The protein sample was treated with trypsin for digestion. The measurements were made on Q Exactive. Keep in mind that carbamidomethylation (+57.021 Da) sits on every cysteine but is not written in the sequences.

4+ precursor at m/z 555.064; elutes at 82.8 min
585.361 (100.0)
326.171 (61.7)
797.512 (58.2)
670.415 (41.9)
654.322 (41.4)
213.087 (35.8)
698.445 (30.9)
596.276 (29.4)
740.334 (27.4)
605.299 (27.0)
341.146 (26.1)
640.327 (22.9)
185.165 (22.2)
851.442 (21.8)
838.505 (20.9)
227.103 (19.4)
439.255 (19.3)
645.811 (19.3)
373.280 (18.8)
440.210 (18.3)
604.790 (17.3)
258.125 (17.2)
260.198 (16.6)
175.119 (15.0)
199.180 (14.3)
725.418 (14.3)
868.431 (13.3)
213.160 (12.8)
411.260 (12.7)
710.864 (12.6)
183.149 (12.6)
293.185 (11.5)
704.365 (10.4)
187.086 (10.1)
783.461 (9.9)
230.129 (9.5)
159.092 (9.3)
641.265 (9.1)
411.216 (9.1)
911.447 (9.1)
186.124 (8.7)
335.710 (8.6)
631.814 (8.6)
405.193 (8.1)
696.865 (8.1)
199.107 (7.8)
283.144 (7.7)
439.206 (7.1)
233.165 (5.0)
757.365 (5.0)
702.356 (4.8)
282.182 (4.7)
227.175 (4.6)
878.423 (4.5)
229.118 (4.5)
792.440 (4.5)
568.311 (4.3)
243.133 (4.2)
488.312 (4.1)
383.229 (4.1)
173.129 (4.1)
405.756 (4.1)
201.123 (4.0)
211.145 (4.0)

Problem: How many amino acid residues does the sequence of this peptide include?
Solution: Its length is 20 residues.

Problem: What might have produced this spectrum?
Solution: FGPHSDVKPENVIVLPDLLK (firm)

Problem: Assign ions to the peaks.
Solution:
260.198 y2
373.280 y3
488.312 y4
585.361 y5
293.185 y5++
698.445 y6
797.512 y7
439.206 b4
641.265 b6
740.334 b7
868.431 b8
604.790 b11++
654.322 b12++
710.864 b13++
187.086 b2-H2O
596.276 b11-NH3++
645.811 b12-NH3++
702.356 b13-NH3++
411.216 a4
183.149 int LP-CO
185.165 int VI-CO
199.107 int PE-CO
199.180 int LL-CO
201.123 int DL-CO
211.145 int LP
213.087 int PD
213.160 int VI
227.103 int PE
227.175 int LL
229.118 int DL
326.171 int LPD
341.146 int PEN
439.255 int LPDL
440.210 int PENV

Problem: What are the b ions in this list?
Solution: b4, b6, b7, b8, b11, b12 and b13.